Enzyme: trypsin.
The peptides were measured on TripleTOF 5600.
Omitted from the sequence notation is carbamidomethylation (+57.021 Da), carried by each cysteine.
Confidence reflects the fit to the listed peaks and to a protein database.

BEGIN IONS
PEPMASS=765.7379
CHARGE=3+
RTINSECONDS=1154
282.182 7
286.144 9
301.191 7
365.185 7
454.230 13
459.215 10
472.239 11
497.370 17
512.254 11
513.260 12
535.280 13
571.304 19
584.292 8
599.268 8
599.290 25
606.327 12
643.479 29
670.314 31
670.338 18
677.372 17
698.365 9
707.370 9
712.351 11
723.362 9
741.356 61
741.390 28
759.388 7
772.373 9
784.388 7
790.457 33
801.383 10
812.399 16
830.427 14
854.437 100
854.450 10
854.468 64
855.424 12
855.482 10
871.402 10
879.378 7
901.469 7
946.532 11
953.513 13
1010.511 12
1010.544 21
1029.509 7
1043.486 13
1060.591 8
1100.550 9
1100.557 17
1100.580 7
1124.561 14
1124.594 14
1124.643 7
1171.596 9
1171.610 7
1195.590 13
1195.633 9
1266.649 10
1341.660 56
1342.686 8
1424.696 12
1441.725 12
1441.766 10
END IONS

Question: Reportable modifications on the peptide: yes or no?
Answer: Yes, this peptide has oxidation on M23.

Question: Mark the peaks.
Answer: y3 = 365.185 | y4 = 512.254 | y5 = 599.290 | y6 = 670.314 | y7 = 741.356 | y8 = 854.450 | y9 = 953.513 | y10 = 1010.544 | y11 = 1124.561 | y12 = 1195.633 | y13 = 1266.649 | b5 = 472.239 | b6 = 571.304 | b8 = 759.388 | b9 = 830.427 | b10 = 901.469 | b11 = 1029.509 | b12 = 1100.557 | b13 = 1171.596 | b15 = 1342.686 | b16 = 1441.725 | y6-CH4SO = 606.327 | y7-H2O = 723.362 | y10-CH4SO = 946.532 | y18-NH3^2 = 854.437 | b3-H2O = 282.182 | b5-H2O = 454.230 | b8-H2O = 741.390 | b9-H2O = 812.399 | b16-NH3 = 1424.696

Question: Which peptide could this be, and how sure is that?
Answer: {"VSIGDVSTAAQAANGVLAASFAM(ox)K": "very strong, 99%"}

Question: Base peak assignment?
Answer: m/z 854.437 corresponds to y18-NH3^2, i.e. the last 18 residues (STAAQAANGVLAASFAMK), charge 2+ after loss of ammonia.

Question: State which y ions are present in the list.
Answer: y3, y4, y5, y6, y7, y8, y9, y10, y11, y12 and y13.

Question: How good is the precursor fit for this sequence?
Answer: The calculated m/z is 765.7265, so the error is +14.9 ppm.

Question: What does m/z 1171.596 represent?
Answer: m/z 1171.596: b13, the first 13 residues (VSIGDVSTAAQAA), charge 1+.